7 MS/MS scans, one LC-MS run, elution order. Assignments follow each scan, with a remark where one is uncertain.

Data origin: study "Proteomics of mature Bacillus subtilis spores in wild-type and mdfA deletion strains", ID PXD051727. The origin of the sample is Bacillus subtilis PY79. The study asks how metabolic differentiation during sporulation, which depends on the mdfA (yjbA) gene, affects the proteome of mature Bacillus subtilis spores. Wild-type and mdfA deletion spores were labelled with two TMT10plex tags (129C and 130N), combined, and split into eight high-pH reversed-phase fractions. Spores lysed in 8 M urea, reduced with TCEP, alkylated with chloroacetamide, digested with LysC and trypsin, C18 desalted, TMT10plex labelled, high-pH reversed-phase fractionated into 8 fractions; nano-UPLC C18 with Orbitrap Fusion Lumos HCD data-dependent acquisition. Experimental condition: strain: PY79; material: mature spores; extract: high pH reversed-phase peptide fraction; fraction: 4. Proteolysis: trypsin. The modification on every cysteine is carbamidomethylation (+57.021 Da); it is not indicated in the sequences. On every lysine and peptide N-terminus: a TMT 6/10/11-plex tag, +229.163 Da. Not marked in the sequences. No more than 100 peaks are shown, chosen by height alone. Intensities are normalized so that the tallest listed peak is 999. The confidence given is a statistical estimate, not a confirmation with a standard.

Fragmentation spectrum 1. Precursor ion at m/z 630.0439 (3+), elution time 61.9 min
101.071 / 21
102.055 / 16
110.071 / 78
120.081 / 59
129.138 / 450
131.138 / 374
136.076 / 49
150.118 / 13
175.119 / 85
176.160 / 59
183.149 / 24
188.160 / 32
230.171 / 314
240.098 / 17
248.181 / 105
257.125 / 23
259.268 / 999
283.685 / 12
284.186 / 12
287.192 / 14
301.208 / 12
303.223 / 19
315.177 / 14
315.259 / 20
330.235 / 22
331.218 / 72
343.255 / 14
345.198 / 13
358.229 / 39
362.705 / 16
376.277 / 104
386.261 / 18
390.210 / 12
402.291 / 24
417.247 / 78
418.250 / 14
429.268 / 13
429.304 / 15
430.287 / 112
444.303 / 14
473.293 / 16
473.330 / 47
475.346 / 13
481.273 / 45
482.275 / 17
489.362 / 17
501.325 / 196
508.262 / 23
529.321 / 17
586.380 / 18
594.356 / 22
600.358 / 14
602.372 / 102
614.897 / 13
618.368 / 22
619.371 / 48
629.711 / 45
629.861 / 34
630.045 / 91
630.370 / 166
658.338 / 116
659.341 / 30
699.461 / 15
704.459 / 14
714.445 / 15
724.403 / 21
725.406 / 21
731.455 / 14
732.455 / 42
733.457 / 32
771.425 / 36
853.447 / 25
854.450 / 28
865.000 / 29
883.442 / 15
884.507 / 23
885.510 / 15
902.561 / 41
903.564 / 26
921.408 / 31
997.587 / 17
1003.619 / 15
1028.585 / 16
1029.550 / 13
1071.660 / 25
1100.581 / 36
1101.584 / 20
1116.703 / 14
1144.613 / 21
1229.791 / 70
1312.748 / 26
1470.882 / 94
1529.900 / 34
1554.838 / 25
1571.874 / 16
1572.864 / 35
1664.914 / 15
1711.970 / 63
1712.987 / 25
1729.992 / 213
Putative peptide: QANDILLKDLER via the M+2 peak [0.90]
Mods: only the fixed ones | Intensity explained: 29% | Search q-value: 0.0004
Ions assigned: 175.119 y1, 417.247 y3, 614.897 y8(2+), 358.229 b1, 429.268 b2, 658.338 b4, 771.425 b5, 884.507 b6, 997.587 b7, 330.235 a1, 101.071 Imm-Q, 102.055 Imm-E, 230.171 cleaved tag, 129.138 reporter ion, 131.138 reporter ion, 418.250 y3 iso1, 659.341 b4 iso1, 885.510 b6 iso1

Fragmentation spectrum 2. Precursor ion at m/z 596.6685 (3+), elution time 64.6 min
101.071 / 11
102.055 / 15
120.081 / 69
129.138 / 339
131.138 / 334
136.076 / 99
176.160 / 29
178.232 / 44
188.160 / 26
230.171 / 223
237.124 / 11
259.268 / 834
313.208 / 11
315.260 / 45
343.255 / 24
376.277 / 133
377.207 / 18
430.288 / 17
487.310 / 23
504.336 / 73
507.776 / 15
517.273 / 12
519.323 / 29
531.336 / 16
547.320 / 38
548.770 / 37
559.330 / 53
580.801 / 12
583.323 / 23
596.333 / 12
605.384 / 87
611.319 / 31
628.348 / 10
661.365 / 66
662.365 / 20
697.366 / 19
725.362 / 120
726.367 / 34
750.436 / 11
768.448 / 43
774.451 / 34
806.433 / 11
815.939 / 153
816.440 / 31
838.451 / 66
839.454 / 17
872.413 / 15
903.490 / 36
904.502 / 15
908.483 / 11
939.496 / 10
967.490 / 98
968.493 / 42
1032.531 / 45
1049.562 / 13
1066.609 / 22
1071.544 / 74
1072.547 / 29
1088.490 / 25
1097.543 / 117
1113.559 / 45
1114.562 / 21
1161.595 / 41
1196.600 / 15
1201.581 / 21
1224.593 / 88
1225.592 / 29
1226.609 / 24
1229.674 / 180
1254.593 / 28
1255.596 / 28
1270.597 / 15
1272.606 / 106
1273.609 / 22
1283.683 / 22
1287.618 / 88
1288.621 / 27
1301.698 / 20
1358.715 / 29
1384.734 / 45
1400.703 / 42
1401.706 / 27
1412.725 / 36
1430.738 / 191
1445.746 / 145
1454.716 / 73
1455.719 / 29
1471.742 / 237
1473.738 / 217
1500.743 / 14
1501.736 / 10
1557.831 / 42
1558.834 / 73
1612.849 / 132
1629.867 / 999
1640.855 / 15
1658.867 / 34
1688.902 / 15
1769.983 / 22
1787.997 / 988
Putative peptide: LSEYGLQLQEK, carrying a sodium ion in place of a proton (+21.982 Da) at an undetermined site [0.25] / LSEYGLQLEQK, carrying a sodium ion in place of a proton (+21.982 Da) at an undetermined site [0.15] / something unlisted [0.60]
The peaks leave doubt about the order of one residue pair.
Ions assigned, taking the likeliest candidate: 376.277 y1, 768.448 y4, 1066.609 y7, 1229.674 y8, 1358.715 y9, 1445.746 y10, 343.255 b1, 430.288 b2, 559.330 b3, 1412.725 b10, 750.436 y4-H2O, 315.260 a1, 531.336 a3, 1384.734 a10, 1787.997 parent, 101.071 Imm-Q, 102.055 Imm-E, 136.076 Imm-Y, 230.171 cleaved tag, 129.138 reporter ion, 131.138 reporter ion

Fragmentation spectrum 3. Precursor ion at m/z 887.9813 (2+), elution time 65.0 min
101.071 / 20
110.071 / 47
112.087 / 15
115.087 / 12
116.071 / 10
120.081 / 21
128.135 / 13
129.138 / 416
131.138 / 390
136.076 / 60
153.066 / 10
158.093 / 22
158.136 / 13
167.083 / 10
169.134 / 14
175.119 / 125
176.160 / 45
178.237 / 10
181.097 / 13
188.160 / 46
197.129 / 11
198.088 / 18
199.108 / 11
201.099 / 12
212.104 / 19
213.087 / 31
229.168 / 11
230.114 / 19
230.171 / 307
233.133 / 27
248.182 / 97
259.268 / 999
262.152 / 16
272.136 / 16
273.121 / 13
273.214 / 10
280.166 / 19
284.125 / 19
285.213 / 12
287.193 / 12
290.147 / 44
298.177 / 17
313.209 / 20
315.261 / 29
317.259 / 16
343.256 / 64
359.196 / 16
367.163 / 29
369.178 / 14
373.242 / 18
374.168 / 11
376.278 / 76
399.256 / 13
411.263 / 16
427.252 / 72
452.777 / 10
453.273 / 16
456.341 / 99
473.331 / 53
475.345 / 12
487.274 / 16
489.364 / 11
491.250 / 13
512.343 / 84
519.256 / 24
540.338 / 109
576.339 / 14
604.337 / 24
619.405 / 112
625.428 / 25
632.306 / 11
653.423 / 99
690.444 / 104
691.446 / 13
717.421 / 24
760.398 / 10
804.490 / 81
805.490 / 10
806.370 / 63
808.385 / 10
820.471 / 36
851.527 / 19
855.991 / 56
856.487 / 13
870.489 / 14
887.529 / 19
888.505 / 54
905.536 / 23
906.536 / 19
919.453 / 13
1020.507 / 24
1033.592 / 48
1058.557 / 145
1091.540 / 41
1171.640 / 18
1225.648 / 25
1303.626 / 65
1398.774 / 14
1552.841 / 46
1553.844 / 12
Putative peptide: M[+15.9949]NLIPTVIEQTN[+0.9840]R [0.80] / something unlisted [0.20]
Ions assigned: 175.119 y1, 290.147 y2, 519.256 y4, 1058.557 y9, 1171.640 y10, 1398.774 y12, 491.250 b2, 604.337 b3, 717.421 b4, 158.093 y1-NH3, 272.136 y2-H2O, 273.121 y2-NH3, 374.168 y3-NH3, 427.252 b2-CH4SO, 540.338 b3-CH4SO, 653.423 b4-CH4SO, 851.527 b6-CH4SO, 576.339 a3, 855.991 parent-CH4SO(2+), 101.071 Imm-Q, 112.087 Imm-R-NH3, 230.171 cleaved tag, 128.135 reporter ion, 129.138 reporter ion, 131.138 reporter ion, 856.487 parent-CH4SO(2+) iso1

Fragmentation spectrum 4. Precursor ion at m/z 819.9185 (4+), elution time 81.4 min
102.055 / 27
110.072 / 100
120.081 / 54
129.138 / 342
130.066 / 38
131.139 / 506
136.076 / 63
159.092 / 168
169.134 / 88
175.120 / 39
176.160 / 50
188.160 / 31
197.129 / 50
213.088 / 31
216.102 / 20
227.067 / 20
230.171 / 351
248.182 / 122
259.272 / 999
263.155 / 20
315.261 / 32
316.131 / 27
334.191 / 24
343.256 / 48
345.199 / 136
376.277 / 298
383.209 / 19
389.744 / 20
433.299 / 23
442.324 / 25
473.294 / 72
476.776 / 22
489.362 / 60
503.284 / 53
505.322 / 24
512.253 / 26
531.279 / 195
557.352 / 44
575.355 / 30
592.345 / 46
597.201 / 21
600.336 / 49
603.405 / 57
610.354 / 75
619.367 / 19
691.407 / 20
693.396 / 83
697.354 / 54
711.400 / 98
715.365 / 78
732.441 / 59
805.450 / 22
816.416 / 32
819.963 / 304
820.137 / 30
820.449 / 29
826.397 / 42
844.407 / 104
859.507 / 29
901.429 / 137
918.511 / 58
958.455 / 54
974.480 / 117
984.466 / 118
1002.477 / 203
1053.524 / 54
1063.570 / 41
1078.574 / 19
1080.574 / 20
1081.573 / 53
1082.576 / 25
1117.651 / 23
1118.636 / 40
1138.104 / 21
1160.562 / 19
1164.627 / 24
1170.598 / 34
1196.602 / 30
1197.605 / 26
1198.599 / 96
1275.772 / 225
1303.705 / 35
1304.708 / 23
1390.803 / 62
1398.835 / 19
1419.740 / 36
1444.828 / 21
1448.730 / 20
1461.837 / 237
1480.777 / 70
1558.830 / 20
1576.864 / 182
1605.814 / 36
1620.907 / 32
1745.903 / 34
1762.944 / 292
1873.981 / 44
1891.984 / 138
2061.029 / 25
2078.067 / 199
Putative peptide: DWPSEGTPVWEWDADKGEENIK via the M+1 peak [0.99]
Mods: only the fixed ones | Intensity explained: 60% | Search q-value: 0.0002
Ions assigned: 376.277 y1, 489.362 y2, 603.405 y3, 732.441 y4, 918.511 y6, 1275.772 y7, 1390.803 y8, 1461.837 y9, 1576.864 y10, 1762.944 y11, 1891.984 y12, 2078.067 y13, 345.199 b1, 531.279 b2, 715.365 b4, 844.407 b5, 901.429 b6, 1002.477 b7, 1198.599 b9, 1745.903 y11-NH3, 1873.981 y12-H2O, 2061.029 y13-NH3, 697.354 b4-H2O, 826.397 b5-H2O, 984.466 b7-H2O, 503.284 a2, 600.336 a3, 816.416 a5, 974.480 a7, 1170.598 a9, 169.134 PV-CO internal, 197.129 PV internal, 316.131 WE internal, 383.209 PVW internal, 473.294 DK internal, 512.253 PVWE internal, 102.055 Imm-E, 159.092 Imm-W, 230.171 cleaved tag, 129.138 reporter ion, 131.139 reporter ion

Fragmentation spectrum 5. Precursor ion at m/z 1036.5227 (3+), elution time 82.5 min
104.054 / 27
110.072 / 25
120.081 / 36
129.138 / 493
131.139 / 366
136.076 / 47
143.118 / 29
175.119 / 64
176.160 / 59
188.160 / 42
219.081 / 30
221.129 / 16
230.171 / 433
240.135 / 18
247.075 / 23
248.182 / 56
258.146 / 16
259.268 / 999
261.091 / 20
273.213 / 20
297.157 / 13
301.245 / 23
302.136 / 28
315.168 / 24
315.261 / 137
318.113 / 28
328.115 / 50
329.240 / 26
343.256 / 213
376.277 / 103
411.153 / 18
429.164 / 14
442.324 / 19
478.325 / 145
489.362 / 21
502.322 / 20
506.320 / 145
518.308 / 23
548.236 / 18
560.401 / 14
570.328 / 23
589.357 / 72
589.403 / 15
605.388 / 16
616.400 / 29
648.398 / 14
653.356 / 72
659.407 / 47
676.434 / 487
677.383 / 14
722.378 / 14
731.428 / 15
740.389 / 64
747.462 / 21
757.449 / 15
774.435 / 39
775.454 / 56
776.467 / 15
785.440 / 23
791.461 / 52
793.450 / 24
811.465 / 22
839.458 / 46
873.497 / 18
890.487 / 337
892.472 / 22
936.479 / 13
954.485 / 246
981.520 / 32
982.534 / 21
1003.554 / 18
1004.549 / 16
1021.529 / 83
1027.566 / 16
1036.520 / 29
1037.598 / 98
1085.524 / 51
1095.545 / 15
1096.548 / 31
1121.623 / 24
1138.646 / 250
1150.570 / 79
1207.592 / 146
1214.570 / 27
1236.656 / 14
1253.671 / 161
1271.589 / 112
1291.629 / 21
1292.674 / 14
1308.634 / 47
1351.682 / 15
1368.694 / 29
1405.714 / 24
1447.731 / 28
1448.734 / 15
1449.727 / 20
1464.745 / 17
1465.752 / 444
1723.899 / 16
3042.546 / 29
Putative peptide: LYM[+15.9949]SVDMEGISGLPDDTFVDSGKR via the M+1 peak [0.99]
Mods: oxidation on M3 | Intensity explained: 71% | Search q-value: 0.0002
Ions assigned: 175.119 y1, 589.403 y3, 676.434 y4, 791.461 y5, 1138.646 y8, 1253.671 y9, 1368.694 y10, 1465.752 y11, 343.256 b1, 506.320 b2, 653.356 b3, 740.389 b4, 839.458 b5, 954.485 b6, 1085.524 b7, 1214.570 b8, 1271.589 b9, 659.407 y4-NH3, 774.435 y5-NH3, 873.497 y6-NH3, 1121.623 y8-NH3, 1236.656 y9-NH3, 1351.682 y10-NH3, 589.357 b3-CH4SO, 722.378 b4-H2O, 775.454 b5-CH4SO, 890.487 b6-CH4SO, 936.479 b6-H2O, 1021.529 b7-CH4SO, 1150.570 b8-CH4SO, 1207.592 b9-CH4SO, 315.261 a1, 478.325 a2, 811.465 a5, 219.081 DM-CO internal, 240.135 GIS-H2O internal, 247.075 DM internal, 258.146 GIS internal, 261.091 ME internal, 302.136 SVD internal, 315.168 GISG internal, 318.113 MEG internal, 328.115 PDD internal, 429.164 PDDT internal, 502.322 SGK internal, 104.054 Imm-M, 120.081 Imm-F, 136.076 Imm-Y, 230.171 cleaved tag, 129.138 reporter ion, 131.139 reporter ion

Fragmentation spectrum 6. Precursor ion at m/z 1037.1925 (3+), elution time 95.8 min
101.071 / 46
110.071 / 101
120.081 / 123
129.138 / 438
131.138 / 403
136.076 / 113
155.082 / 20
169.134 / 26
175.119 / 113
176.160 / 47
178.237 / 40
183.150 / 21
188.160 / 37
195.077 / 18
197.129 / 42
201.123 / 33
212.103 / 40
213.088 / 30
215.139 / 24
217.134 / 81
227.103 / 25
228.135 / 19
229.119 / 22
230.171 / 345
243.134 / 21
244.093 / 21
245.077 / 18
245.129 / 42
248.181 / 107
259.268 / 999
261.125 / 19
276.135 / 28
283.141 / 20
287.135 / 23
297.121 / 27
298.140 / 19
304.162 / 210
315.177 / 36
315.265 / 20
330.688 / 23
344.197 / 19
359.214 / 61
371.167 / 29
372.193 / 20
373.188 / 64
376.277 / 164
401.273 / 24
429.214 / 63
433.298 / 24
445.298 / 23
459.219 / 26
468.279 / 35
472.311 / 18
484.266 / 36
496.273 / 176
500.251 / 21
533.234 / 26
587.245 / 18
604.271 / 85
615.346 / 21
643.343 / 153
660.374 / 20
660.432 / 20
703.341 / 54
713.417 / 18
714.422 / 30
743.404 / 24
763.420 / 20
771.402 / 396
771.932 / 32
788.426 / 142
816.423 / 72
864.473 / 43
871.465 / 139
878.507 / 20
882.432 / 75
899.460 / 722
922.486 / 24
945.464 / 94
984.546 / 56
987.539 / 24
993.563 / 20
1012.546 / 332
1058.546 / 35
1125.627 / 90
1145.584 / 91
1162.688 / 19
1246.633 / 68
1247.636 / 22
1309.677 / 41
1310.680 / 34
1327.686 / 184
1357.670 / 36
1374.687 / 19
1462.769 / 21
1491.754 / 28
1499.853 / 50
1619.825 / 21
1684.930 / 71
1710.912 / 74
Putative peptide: EHFQQLLSDYPFQTSIELVAGGDER via the M+1 peak [0.99]
Mods: only the fixed ones | Intensity explained: 66% | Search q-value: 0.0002
Ions assigned: 175.119 y1, 304.162 y2, 533.234 y5, 604.271 y6, 703.341 y7, 816.423 y8, 945.464 y9, 1058.546 y10, 1145.584 y11, 1246.633 y12, 1374.687 y13, 359.214 b1, 496.273 b2, 643.343 b3, 771.402 b4, 899.460 b5, 1012.546 b6, 1125.627 b7, 1327.686 b9, 287.135 y2-NH3, 587.245 y6-NH3, 1357.670 y13-NH3, 882.432 b5-NH3, 1309.677 b9-H2O, 468.279 a2, 615.346 a3, 743.404 a4, 871.465 a5, 984.546 a6, 201.123 LS internal, 215.139 IE-CO internal, 217.134 PF-CO internal, 228.135 VAG internal, 243.134 IE internal, 245.077 DE internal, 245.129 PF internal, 261.125 YP internal, 276.135 FQ internal, 373.188 PFQ internal, 101.071 Imm-Q, 110.071 Imm-H, 120.081 Imm-F, 136.076 Imm-Y, 230.171 cleaved tag, 129.138 reporter ion, 131.138 reporter ion, 1247.636 y12 iso1, 1310.680 b9-H2O iso1

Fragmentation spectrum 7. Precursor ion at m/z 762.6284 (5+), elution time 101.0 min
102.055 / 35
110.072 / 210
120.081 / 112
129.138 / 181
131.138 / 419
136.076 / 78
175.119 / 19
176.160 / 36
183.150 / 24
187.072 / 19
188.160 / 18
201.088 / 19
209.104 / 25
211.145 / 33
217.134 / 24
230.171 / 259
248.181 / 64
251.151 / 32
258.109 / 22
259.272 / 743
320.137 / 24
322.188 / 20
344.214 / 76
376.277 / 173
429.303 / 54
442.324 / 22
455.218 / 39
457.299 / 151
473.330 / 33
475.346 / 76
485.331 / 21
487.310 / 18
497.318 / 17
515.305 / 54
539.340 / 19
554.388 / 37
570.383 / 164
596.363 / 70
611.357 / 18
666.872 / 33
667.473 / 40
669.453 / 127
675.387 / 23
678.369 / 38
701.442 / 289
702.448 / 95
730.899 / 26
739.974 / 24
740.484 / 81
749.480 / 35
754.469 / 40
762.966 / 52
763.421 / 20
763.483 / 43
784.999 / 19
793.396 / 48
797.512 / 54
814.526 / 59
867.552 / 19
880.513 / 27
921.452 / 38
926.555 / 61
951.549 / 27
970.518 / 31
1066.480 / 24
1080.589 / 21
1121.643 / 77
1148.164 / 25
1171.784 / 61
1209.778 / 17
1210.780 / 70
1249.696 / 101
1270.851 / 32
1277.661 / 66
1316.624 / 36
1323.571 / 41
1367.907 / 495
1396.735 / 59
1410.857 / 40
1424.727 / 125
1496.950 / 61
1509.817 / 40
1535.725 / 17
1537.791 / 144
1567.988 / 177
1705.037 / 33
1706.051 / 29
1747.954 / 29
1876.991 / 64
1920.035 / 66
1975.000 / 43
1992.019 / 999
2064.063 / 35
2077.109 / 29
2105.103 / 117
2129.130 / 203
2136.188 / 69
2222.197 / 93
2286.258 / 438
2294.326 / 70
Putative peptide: NIIVAGEAEEFLPLEDLHAEPVKLPEVK, carrying a sodium ion in place of a proton (+21.982 Da) at an undetermined site [0.90]
Ions assigned: 376.277 y1, 475.346 y2, 701.442 y4, 814.526 y5, 1171.784 y6, 1270.851 y7, 1367.907 y8, 1496.950 y9, 1567.988 y10, 1705.037 y11, 1080.589 y25(3+), 344.214 b1, 457.299 b2, 570.383 b3, 669.453 b4, 740.484 b5, 797.512 b6, 926.555 b7, 1277.661 b10, 1424.727 b11, 1747.954 b14, 1876.991 b15, 1992.019 b16, 2105.103 b17, 739.974 y9-H2O(2+), 1975.000 b16-NH3, 429.303 a2, 1396.735 a11, 2077.109 a17, 183.150 LP-CO internal, 187.072 GE internal, 201.088 EA internal, 209.104 HA internal, 211.145 LP internal, 251.151 LH internal, 258.109 AGE internal, 322.188 LHA internal, 455.218 PLED internal, 554.388 PVK internal, 667.473 PVKL internal, 102.055 Imm-E, 110.072 Imm-H, 120.081 Imm-F, 230.171 cleaved tag, 129.138 reporter ion, 131.138 reporter ion, 702.448 y4 iso1, 1706.051 y11 iso1